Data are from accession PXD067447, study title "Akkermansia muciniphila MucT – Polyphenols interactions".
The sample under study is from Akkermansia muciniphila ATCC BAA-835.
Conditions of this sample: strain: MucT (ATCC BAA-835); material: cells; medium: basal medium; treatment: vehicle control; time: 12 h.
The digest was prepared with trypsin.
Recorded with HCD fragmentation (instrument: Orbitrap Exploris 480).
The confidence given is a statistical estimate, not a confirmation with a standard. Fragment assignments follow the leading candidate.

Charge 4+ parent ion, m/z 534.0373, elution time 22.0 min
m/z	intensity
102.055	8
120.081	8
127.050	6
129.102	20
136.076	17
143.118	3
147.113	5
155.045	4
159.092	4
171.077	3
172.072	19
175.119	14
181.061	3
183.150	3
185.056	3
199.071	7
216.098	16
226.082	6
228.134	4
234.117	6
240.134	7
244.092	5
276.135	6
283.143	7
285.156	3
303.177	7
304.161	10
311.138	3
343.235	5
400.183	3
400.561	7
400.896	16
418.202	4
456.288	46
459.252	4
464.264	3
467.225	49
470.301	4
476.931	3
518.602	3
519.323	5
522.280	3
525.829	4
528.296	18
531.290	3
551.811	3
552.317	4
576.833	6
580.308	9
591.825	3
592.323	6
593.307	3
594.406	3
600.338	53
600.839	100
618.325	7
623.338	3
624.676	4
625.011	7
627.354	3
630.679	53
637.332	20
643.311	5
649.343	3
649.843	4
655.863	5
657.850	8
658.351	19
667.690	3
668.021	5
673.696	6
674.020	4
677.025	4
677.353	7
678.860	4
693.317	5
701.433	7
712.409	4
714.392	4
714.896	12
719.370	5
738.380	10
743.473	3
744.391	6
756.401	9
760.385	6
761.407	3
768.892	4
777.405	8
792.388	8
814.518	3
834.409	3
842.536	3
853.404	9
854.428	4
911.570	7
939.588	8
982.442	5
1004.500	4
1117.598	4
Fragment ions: 175.12: y1, 304.16: y2, 467.23: y3, 234.12: y3^2+, 580.31: y4, 637.33: y5, 738.38: y6, 853.40: y7, 982.44: y8, 630.68: y15^3+, 673.70: y16^3+, 244.09: b2, 777.41: b13^2+, 518.60: b13^3+, 418.20: y7-H2O^2+, 226.08: b2-H2O, 768.89: b13-NH3^2+, 216.10: a2, 594.41: int(PVRLK), 102.06: immonium E, 136.08: immonium Y, 159.09: immonium W
Suggested sequence: NEPVRLKKWEDTGLYER
Estimated confidence: 0.90
Other possibilities: none
Error: +8.7 ppm | Intensity explained: 30% | Bonds covered: 10 of 16 | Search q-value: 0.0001 | Source protein: Isoleucine--tRNA ligase (ileS, B2UM84) | Precursor neutral mass: 2132.120 Da | Order not fixed by the main ion series: P3-W9
Probably mixed in: INQKLGLDTSLDQR, charge 3, m/z 534.29; its peaks: 228.13: b2, 303.18: y2, 531.29: y4, 618.33: y5, 719.37: y6, 1004.50: y9